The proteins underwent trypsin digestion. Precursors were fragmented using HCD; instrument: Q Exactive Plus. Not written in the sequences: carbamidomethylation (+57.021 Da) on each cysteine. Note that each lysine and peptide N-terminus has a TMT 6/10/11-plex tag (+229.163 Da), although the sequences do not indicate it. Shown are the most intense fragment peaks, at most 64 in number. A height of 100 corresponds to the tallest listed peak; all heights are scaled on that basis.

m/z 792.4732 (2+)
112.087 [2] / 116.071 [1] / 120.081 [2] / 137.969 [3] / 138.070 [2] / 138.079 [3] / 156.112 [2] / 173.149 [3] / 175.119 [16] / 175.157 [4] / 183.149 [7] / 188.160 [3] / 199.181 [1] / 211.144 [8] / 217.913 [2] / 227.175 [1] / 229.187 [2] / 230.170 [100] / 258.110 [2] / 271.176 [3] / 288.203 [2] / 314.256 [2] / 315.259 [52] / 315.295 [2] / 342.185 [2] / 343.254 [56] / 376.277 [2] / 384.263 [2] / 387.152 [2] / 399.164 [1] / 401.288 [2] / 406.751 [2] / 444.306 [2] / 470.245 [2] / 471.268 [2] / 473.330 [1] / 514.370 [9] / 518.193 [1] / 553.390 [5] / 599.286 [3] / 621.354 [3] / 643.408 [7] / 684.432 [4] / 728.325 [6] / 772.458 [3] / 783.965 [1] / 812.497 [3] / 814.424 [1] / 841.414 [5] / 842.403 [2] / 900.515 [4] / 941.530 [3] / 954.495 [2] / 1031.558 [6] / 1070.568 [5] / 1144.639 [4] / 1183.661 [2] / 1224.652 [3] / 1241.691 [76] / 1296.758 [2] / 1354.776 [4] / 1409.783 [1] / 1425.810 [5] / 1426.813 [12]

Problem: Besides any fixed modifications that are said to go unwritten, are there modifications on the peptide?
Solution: No.

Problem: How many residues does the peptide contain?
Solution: Length: 11 residues.

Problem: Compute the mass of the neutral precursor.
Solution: First m/z − 1.00728, then × 2: 1582.932 Da.

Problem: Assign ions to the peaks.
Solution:
* 175.119 = y1 +R
* 288.203 = y2 +L
* 401.288 = y3 +L
* 514.370 = y4 +I
* 643.408 = y5 +E
* 772.458 = y6 +E
* 900.515 = y7 +Q
* 1031.558 = y8 +M
* 1144.639 = y9 +L
* 1241.691 = y10 +P
* 621.354 = y10²⁺
* 343.254 = b1 +I
* 553.390 = b3 +PL
* 684.432 = b4 +M
* 812.497 = b5 +Q
* 941.530 = b6 +E
* 1070.568 = b7 +E
* 1183.661 = b8 +I
* 1296.758 = b9 +L
* 271.176 = y2-NH3
* 384.263 = y3-NH3
* 1224.652 = y10-NH3
* 315.259 = a1
* 783.965 = parent-NH3²⁺
* 183.149 = int(PL-CO)
* 199.181 = int(IL-CO)
* 211.144 = int(PL)
* 227.175 = int(IL)
* 258.110 = int(QE)
* 342.185 = int(PLM)
* 387.152 = int(QEE)
* 470.245 = int(PLMQ)
* 518.193 = int(MQEE)
* 599.286 = int(PLMQE)
* 728.325 = int(PLMQEE)
* 112.087 = R-NH3 immonium
* 230.170 = whole tag

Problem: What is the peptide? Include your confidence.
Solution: IPLMQEEILLR, 99%

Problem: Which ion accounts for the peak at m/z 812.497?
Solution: The ion at m/z 812.497 is b5, corresponding to the first 5 residues (IPLMQ), charge 1+.

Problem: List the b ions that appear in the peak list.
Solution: b1, b3, b4, b5, b6, b7, b8 and b9.

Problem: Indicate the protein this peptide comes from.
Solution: Methylcrotonoyl-CoA carboxylase subunit alpha, mitochondrial (RCJMB04_13e11, Q5ZK45), residues 359 to 369; it is shared, with other genes numbering 1.

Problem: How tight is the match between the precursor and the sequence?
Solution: m/z (calc) = 792.4732; error = -0.1 ppm.